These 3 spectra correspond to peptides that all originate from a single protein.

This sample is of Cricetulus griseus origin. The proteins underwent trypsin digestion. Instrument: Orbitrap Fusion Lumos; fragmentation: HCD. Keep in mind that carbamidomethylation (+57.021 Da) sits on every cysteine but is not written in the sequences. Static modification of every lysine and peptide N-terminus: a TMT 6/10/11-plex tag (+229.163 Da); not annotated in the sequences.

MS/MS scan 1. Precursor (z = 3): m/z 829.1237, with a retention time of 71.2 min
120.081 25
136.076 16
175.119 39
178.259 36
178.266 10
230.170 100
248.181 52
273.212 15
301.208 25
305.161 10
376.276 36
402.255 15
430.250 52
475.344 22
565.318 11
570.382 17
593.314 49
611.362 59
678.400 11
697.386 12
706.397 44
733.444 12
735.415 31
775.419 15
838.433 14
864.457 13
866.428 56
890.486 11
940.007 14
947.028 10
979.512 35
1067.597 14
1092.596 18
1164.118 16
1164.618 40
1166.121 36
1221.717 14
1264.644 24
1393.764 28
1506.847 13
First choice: AEYLCLIGDKEGALTAFR (99%)
Peak annotations: 120.081 -> imm F, 136.076 -> imm Y, 175.119 -> y1, 230.170 -> whole tag, 273.212 -> a1, 301.208 -> b1, 305.161 -> y2-NH3, 402.255 -> a2, 430.250 -> b2, 565.318 -> a3, 593.314 -> b3, 611.362 -> y9^2, 678.400 -> y6, 697.386 -> y11^2, 706.397 -> b4, 735.415 -> y7, 838.433 -> a5, 864.457 -> y8, 866.428 -> b5, 890.486 -> y14^2, 940.007 -> b13^2, 947.028 -> y15^2, 979.512 -> b6, 1092.596 -> b7, 1221.717 -> y9, 1264.644 -> b9, 1393.764 -> y11, 1506.847 -> y12

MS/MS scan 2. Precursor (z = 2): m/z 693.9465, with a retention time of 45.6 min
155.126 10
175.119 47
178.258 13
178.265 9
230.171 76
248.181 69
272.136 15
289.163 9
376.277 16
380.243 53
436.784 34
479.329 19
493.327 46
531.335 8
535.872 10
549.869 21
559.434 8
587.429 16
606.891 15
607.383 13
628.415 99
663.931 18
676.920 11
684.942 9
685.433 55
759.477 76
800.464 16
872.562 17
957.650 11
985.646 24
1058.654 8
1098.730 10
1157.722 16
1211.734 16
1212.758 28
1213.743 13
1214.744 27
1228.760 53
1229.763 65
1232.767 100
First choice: KGDLLLNR (99%)
Peak annotations: 175.119 -> y1, 230.171 -> whole tag, 272.136 -> y2-NH3, 289.163 -> y2, 436.784 -> b4^2, 493.327 -> b5^2, 549.869 -> b6^2, 559.434 -> a1, 587.429 -> b1, 606.891 -> b7^2, 628.415 -> y5, 684.942 -> prec-H2O^2, 685.433 -> prec-NH3^2, 759.477 -> b3, 800.464 -> y7, 872.562 -> b4, 957.650 -> a5, 985.646 -> b5, 1098.730 -> b6

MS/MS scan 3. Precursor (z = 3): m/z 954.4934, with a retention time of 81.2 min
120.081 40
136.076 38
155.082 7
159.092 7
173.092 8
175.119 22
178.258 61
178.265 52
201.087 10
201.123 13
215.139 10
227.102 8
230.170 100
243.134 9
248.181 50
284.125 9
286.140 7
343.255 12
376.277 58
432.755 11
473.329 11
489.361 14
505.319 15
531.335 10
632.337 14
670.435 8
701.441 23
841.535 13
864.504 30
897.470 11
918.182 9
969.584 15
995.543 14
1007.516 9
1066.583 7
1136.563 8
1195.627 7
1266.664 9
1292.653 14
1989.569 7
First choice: SLTLGYMAEAFGVGVEFIDQELSR (99%)
Peak annotations: 120.081 -> imm F, 136.076 -> imm Y, 175.119 -> y1, 230.170 -> whole tag, 286.140 -> int(GVE), 531.335 -> b3, 632.337 -> y5, 701.441 -> b5, 864.504 -> b6, 995.543 -> b7, 1007.516 -> y8, 1066.583 -> b8, 1136.563 -> y9, 1195.627 -> b9, 1266.664 -> b10, 1292.653 -> y11

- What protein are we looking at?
  26S proteasome non-ATPase regulatory subunit 6 (Psmd6, G3HIS0).

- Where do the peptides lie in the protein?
  AEYLCLIGDKEGALTAFR (108-125), SLTLGYMAEAFGVGVEFIDQELSR (313-336), KGDLLLNR (372-379).

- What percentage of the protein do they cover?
  13% of the protein: 50 of 389 residues.